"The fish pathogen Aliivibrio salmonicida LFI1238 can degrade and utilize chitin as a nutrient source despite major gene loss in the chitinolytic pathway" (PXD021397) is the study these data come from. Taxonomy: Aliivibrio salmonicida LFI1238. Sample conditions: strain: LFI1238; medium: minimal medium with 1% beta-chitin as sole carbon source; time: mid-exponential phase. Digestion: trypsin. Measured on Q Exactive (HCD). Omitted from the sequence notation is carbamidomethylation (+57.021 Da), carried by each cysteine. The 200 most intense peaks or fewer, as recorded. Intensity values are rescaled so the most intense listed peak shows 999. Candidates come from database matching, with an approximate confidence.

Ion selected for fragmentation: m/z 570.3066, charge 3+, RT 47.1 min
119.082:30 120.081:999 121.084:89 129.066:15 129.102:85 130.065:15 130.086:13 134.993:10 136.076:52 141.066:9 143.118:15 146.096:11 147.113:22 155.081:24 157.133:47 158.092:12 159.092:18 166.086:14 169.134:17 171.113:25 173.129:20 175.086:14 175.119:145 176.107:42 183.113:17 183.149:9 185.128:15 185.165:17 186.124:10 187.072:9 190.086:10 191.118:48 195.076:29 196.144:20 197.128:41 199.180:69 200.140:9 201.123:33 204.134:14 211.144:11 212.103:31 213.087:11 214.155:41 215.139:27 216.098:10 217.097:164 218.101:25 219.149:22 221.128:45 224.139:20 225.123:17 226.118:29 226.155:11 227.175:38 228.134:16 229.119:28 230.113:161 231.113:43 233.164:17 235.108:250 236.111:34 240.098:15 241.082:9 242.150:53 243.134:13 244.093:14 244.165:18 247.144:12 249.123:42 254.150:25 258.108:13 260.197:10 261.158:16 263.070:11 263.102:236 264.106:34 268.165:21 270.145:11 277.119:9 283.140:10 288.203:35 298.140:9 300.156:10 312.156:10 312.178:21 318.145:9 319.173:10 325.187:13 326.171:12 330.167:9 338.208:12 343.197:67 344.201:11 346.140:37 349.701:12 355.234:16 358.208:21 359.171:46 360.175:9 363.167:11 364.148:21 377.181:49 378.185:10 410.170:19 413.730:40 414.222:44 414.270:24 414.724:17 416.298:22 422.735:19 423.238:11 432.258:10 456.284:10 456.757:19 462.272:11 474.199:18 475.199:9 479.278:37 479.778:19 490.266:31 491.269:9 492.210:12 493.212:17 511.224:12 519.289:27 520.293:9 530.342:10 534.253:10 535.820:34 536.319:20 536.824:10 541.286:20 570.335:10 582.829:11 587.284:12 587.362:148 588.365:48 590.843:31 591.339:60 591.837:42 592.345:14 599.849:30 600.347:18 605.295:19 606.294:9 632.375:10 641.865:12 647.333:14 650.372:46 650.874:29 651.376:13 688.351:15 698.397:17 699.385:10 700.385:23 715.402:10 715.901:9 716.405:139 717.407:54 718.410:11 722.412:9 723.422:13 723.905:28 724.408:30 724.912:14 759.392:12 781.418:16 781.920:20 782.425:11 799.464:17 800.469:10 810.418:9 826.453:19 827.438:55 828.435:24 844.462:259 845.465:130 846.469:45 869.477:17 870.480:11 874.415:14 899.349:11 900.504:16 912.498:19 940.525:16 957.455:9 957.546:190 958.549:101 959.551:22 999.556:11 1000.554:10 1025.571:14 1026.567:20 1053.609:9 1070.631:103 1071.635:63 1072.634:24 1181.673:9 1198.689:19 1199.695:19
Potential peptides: {"FDFTQLIQEGNKLR": "near certain, 99%"}
Modifications: none | Intensity explained: 71% | Source protein: Ribosomal RNA small subunit methyltransferase A (rsmA, B6EL48) | Residues: 97-110 | Precursor neutral mass: 1707.898 Da | Order not shown by the fragments: none
Peaks accounted for: 120.081: imm F, 844.462: y7, 235.108: a2, 263.102: b2, 957.546: y8, 230.113: int TQ, 587.362: y5, 175.119: y1, 716.405: y6, 845.465: y7 isotope, 1070.631: y9, 958.549: y8 isotope, 121.084: imm F isotope, 199.180: int LI-CO, 343.197: int TQL, 1071.635: y9 isotope, 591.339: y10-NH3²⁺, 827.438: y7-NH3, 717.407: y6 isotope, 242.150: int QL, 377.181: int FTQ, 588.365: y5 isotope, 359.171: int FTQ-H2O, 650.372: y11²⁺, 846.469: y7 2nd isotope, 221.128: int FT-CO, 414.222: y7-NH3²⁺, 231.113: int FT-H2O, 591.837: y10-NH3²⁺ isotope, 249.123: int FT, 214.155: int QL-CO, 413.730: y7-H2O²⁺, 227.175: int LI, 479.278: y8²⁺, 346.140: int DFT-H2O, 288.203: y2, 236.111: a2 isotope, 535.820: y9²⁺, 264.106: b2 isotope, 590.843: y10-H2O²⁺, 490.266: int FTQL, 212.103: int TQ-H2O, 599.849: y10²⁺, 724.408: y12²⁺ isotope, 650.874: y11²⁺ isotope, 723.905: y12²⁺, 828.435: y7-NH3 isotope, 1072.634: y9 2nd isotope, 959.551: y8 2nd isotope, 416.298: y3, 364.148: int DFT, 781.920: y13²⁺ isotope, 536.319: y9²⁺ isotope, 479.778: y8²⁺ isotope, 1199.695: y10 isotope, 1198.689: y10, 422.735: y7²⁺, 410.170: b3, 826.453: y7-H2O, 600.347: y10²⁺ isotope, 698.397: y6-H2O, 414.724: y7-NH3²⁺ isotope, 493.212: b4-H2O, 781.418: y13²⁺, 355.234: int QLI, 940.525: y8-NH3, 240.098: int QE-H2O, 724.912: y12²⁺ 2nd isotope, 258.108: int QE, 651.376: y11²⁺ 2nd isotope, 325.187: int TQL-H2O, 641.865: y11-NH3²⁺, 158.092: y1-NH3, 492.210: int DFTQ, 349.701: y6-H2O²⁺, 511.224: b4, 759.392: b13-NH3²⁺, 344.201: int TQL isotope, 423.238: y7²⁺ isotope, 718.410: y6 2nd isotope, 782.425: y13²⁺ 2nd isotope, 530.342: y4, 536.824: y9²⁺ 2nd isotope, 456.284: int TQLI, 378.185: int FTQ isotope, 360.175: int FTQ-H2O isotope, 187.072: int EG, 1181.673: y10-NH3, 491.269: int FTQL isotope, 1053.609: y9-NH3, 200.140: y3-NH3²⁺